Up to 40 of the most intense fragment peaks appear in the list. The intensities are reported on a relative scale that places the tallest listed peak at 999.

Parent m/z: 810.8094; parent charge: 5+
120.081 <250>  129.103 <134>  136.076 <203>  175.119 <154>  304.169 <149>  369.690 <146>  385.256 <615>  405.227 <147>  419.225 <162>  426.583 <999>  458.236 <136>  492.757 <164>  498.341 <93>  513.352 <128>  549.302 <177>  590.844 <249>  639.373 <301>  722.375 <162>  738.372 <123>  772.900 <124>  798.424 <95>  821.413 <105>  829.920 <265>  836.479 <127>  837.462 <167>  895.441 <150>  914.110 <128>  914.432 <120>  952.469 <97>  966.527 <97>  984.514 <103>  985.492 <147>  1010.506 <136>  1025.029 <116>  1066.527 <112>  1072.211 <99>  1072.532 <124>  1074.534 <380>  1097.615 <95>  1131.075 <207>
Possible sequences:
* KNLHNMVFIVDPAHETTAELMNTAEM(+15.99)FLSNHIPLR (90%)
Calculated monoisotopic mass: 4048.9961 Da
Precursor error: +3.6 ppm
Protein's organism: Homo sapiens
Neutral mass: 4049.011 Da
Stretches of unproven order: K1-N5, V10-E19, E25-L28, S29-H31, P33-L34
Peak assignments:
120.081 <250> [immonium F]  129.103 <134> [none]  136.076 <203> [none]  175.119 <154> [y1]  304.169 <149> [b5++]  369.690 <146> [b6++]  385.256 <615> [y3]  405.227 <147> [none]  419.225 <162> [b7++]  426.583 <999> [none]  458.236 <136> [y11+++]  492.757 <164> [b8++]  498.341 <93> [y4]  513.352 <128> [none]  549.302 <177> [b9++]  590.844 <249> [none]  639.373 <301> [none]  722.375 <162> [y12++]  738.372 <123> [b6]  772.900 <124> [y13++]  798.424 <95> [none]  821.413 <105> [y14-NH3++]  829.920 <265> [y14++]  836.479 <127> [y7]  837.462 <167> [none]  895.441 <150> [y15++]  914.110 <128> [none]  914.432 <120> [none]  952.469 <97> [none]  966.527 <97> [none]  984.514 <103> [b8]  985.492 <147> [none]  1010.506 <136> [none]  1025.029 <116> [none]  1066.527 <112> [none]  1072.211 <99> [none]  1072.532 <124> [none]  1074.534 <380> [b19++]  1097.615 <95> [none]  1131.075 <207> [b20++]

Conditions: Source species: Homo sapiens. The digest was prepared with trypsin. For these spectra the fragmentation method was HCD.